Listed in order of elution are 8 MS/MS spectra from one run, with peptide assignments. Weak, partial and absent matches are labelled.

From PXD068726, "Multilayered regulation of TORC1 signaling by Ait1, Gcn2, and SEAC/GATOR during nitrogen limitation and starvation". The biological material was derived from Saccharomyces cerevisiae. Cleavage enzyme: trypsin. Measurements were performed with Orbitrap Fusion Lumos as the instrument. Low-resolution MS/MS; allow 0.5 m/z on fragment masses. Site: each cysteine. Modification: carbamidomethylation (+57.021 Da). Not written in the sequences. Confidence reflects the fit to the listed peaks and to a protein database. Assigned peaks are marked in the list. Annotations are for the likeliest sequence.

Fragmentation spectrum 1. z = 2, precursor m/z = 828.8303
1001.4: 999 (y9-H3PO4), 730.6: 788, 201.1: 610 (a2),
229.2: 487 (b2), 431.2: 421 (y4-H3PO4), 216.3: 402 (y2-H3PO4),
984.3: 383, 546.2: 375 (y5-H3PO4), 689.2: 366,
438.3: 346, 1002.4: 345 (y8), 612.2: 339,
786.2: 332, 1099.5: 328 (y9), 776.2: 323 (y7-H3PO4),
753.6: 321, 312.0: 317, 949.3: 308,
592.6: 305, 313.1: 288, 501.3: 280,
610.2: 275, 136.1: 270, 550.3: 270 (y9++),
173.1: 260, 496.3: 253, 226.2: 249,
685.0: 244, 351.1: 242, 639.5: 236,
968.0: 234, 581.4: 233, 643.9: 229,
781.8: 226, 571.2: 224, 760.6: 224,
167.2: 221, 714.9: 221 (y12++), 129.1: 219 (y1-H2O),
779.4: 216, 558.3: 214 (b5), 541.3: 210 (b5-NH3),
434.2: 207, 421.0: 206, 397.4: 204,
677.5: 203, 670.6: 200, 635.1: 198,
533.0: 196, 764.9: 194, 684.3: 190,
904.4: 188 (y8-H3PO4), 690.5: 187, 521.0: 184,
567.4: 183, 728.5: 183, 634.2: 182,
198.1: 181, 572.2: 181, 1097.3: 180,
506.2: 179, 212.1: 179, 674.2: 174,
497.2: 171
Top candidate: DLTNNPQDDDSQS[Phospho]K - strong / DLTNNPQDDDS[Phospho]QSK - very weak
Modified residues: phosphorylation on S13 | Calculated monoisotopic mass: 1655.6312 Da | Precursor neutral mass: 1655.646 Da

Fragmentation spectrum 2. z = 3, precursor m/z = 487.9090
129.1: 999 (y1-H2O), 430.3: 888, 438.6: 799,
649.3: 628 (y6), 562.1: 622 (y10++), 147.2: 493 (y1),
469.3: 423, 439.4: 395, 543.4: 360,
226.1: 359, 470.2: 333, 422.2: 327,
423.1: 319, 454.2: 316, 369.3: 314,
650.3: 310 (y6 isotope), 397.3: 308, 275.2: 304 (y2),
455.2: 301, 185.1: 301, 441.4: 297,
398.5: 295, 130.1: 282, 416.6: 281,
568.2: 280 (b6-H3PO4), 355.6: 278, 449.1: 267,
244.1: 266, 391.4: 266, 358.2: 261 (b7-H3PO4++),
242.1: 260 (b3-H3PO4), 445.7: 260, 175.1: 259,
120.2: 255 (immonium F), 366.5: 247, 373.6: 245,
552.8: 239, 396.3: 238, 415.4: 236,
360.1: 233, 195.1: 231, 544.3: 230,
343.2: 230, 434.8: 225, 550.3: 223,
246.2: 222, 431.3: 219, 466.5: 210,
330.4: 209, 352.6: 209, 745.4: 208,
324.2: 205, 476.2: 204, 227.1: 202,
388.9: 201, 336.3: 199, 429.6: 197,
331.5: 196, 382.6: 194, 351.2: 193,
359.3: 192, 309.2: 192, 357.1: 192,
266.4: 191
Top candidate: TGT[Phospho]PQTFSSSIKK - moderate / T[Phospho]GTPQTFSSSIKK - very weak
Precursor neutral mass: 1460.705 Da

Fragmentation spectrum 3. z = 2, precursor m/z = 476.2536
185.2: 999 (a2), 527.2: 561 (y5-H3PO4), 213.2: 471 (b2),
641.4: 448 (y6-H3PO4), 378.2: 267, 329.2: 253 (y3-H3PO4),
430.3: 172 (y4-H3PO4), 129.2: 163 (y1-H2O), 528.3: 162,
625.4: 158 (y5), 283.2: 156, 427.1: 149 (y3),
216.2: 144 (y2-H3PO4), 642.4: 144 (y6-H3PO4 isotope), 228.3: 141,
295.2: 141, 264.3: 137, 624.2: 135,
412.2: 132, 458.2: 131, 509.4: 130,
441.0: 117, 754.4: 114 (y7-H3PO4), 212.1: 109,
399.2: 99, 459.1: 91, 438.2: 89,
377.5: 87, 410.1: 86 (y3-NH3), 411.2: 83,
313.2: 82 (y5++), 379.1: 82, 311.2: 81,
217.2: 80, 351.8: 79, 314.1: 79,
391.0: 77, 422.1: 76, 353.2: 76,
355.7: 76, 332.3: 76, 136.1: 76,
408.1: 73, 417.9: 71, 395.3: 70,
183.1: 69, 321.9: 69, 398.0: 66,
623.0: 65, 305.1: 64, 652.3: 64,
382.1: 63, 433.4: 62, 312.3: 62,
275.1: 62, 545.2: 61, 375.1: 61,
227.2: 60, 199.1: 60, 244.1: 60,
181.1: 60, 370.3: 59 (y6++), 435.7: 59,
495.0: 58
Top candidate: VLNPTLS[Phospho]K - strong / VLNPT[Phospho]LSK - very weak
Modified residues: phosphorylation on S7 | Calculated monoisotopic mass: 950.4838 Da | Precursor neutral mass: 950.493 Da

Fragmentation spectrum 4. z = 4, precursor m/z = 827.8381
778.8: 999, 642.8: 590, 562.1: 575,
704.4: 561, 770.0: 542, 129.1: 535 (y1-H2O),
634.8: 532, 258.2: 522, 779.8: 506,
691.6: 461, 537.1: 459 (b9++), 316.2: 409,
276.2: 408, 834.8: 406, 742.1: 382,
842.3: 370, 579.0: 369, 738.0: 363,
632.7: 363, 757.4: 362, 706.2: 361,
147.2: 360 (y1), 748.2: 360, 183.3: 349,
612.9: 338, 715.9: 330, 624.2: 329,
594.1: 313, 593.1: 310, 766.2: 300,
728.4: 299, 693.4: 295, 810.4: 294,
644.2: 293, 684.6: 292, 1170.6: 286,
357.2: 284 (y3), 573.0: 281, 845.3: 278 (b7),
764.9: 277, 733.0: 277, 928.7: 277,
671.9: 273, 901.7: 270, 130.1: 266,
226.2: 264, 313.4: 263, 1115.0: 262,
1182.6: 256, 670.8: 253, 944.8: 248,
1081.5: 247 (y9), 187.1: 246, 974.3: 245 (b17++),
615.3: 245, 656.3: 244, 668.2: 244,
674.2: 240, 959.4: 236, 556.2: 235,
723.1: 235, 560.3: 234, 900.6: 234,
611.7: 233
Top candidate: QLAHEEHINNDGDNDDENS[Phospho]NNIESS[Phospho]PLK - weak / QLAHEEHINNDGDNDDENSNNIES[Phospho]S[Phospho]PLK - very weak / QLAHEEHINNDGDNDDENS[Phospho]NNIES[Phospho]SPLK - very weak
Precursor neutral mass: 3307.323 Da

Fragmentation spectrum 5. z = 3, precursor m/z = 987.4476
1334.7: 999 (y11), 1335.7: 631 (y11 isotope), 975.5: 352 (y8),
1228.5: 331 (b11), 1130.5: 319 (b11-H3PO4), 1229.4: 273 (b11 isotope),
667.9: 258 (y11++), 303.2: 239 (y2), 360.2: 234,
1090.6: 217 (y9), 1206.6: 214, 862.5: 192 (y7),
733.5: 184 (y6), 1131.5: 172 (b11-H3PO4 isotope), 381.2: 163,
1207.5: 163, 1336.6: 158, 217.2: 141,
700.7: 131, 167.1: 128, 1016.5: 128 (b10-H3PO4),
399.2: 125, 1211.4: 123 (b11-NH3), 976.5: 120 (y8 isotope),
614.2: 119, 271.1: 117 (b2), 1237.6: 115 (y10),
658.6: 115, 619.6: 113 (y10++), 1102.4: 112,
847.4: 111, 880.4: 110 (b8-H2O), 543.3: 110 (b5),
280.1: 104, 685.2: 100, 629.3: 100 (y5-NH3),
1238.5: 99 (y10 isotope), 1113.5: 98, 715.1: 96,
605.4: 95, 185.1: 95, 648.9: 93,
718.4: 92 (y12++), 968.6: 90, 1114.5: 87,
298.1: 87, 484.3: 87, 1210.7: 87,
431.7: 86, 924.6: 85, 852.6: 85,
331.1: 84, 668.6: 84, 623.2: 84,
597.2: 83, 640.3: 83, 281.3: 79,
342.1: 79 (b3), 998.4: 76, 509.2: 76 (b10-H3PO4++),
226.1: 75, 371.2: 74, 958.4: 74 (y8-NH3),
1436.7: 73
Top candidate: NRANSS[Phospho]TSSENPSLTPFDIESNNDRK - weak / NRANS[Phospho]STSSENPSLTPFDIESNNDRK - very weak / NRANSSTS[Phospho]SENPSLTPFDIESNNDRK - very weak / NRANSST[Phospho]SSENPSLTPFDIESNNDRK - very weak
Precursor neutral mass: 2959.321 Da

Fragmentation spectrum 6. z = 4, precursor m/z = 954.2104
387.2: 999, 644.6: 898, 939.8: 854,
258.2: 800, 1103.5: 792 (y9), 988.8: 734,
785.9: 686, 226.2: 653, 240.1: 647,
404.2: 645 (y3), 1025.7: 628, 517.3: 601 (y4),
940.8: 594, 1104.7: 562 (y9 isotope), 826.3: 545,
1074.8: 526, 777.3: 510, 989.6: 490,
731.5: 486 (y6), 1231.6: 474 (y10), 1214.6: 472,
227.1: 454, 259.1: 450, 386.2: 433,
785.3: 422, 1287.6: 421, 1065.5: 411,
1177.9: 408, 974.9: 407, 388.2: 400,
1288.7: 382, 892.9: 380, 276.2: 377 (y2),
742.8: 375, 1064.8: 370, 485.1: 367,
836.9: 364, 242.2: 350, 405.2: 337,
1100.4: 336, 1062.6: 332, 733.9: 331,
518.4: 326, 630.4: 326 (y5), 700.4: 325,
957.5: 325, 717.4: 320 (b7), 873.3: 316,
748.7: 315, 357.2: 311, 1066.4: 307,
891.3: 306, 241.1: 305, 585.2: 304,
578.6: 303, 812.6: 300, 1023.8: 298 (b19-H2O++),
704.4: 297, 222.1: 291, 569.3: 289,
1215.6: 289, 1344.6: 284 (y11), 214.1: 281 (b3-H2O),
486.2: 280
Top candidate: SGSVEQEVSKS[Phospho]PTRVPEVST[Phospho]PQLQDEQTLIQEK - very weak / SGSVEQEVSKS[Phospho]PTRVPEVS[Phospho]TPQLQDEQTLIQEK - very weak / SGSVEQEVS[Phospho]KSPTRVPEVST[Phospho]PQLQDEQTLIQEK - very weak / SGSVEQEVSKS[Phospho]PT[Phospho]RVPEVSTPQLQDEQTLIQEK - very weak
Precursor neutral mass: 3812.812 Da

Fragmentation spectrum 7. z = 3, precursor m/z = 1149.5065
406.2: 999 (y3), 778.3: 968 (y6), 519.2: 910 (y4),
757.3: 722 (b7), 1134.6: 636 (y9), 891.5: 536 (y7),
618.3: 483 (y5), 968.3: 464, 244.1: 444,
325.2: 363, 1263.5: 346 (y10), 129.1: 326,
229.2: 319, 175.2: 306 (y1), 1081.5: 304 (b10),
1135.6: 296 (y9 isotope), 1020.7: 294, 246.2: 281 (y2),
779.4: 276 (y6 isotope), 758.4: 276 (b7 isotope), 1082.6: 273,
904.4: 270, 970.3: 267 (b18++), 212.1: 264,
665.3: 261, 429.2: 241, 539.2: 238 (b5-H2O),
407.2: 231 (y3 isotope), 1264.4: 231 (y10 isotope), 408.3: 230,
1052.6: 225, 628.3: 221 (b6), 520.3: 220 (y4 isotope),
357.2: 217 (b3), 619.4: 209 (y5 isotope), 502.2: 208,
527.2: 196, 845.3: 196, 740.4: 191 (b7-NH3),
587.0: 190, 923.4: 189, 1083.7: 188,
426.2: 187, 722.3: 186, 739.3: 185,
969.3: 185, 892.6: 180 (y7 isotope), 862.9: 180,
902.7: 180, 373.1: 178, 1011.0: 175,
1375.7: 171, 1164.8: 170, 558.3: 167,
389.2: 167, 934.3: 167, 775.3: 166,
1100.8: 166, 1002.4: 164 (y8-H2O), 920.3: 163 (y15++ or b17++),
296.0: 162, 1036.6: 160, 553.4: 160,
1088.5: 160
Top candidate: KNNLSAEPNLTTS[Phospho]SADDTDEENELCVICAR - very weak / KNNLSAEPNLTTSS[Phospho]ADDTDEENELCVICAR - very weak / KNNLSAEPNLTTSSADDT[Phospho]DEENELCVICAR - very weak / KNNLSAEPNLTT[Phospho]SSADDTDEENELCVICAR - very weak
Precursor neutral mass: 3445.498 Da

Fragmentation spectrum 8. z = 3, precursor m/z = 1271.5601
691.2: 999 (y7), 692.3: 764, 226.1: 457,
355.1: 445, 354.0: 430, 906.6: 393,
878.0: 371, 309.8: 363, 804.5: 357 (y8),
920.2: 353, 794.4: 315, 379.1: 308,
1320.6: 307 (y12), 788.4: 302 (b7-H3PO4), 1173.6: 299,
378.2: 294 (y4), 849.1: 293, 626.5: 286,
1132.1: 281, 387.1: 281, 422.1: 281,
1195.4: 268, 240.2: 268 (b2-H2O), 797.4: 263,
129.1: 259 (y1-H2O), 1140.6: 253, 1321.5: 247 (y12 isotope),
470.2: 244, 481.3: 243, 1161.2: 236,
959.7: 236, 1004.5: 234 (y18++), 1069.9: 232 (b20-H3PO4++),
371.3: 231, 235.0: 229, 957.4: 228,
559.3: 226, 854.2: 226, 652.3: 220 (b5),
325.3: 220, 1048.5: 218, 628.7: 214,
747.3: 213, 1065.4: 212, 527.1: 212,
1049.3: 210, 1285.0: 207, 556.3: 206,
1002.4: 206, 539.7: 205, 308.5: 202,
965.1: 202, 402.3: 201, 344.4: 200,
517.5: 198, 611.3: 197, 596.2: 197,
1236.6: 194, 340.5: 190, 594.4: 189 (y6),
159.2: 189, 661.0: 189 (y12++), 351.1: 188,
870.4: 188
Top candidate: QES[Phospho]INSFNSDETSSLSDVESQQPQQYIPSESGSK - very weak / QESINS[Phospho]FNSDETSSLSDVESQQPQQYIPSESGSK - very weak
Precursor neutral mass: 3811.658 Da